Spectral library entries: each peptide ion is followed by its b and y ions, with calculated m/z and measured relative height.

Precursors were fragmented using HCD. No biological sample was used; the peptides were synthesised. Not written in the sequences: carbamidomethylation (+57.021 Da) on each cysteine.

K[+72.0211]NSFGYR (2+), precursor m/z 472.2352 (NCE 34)
(175.1190, 45) [y1] (315.1663, 22) [b2] (338.1823, 7) [y2] (385.1794, 6) [b6 2+] (395.2037, 32) [y3] (402.1983, 8) [b3] (542.2722, 30) [y4] (629.3042, 100) [y5] (743.3471, 88) [y6]

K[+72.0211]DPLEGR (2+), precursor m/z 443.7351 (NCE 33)
(175.1190, 5) [y1] (232.1404, 18) [y2] (286.1635, 16) [y5 2+] (316.1503, 13) [b2] (343.6770, 1) [y6 2+] (361.1830, 11) [y3] (413.2031, 1) [b3] (474.2671, 12) [y4] (526.2871, 1) [b4] (571.3198, 100) [y5]
(686.3468, 8) [y6]

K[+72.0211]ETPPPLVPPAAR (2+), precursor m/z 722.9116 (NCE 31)
(175.1190, 70) [y1] (246.1561, 1) [y2] (330.1660, 28) [b2] (410.7556, 11) [y8 2+] (418.2316, 10) [b7 2+] (431.2137, 54) [b3] (459.2820, 57) [y9 2+] (507.8084, 100) [y10 2+] (511.2987, 77) [y5] (528.2664, 1) [b4]
(558.3322, 9) [y11 2+] (610.3671, 9) [y6] (625.3192, 1) [b5] (820.5040, 27) [y8] (835.4560, 2) [b7] (917.5567, 43) [y9] (1014.6095, 61) [y10] (1115.6571, 19) [y11] (1244.6997, 1) [y12] (1270.7042, 1) [b12]

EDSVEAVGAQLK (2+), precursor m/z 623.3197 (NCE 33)
(147.1128, 24) [y1] (245.0768, 25) [b2] (260.1969, 14) [y2] (332.1089, 24) [b3] (388.2554, 16) [y3] (431.1772, 4) [b4] (459.2926, 12) [y4] (516.3140, 82) [y5] (615.3824, 47) [y6] (686.4196, 77) [y7]
(815.4622, 100) [y8] (914.5306, 19) [y9] (986.4425, 7) [b10] (1001.5626, 18) [y10]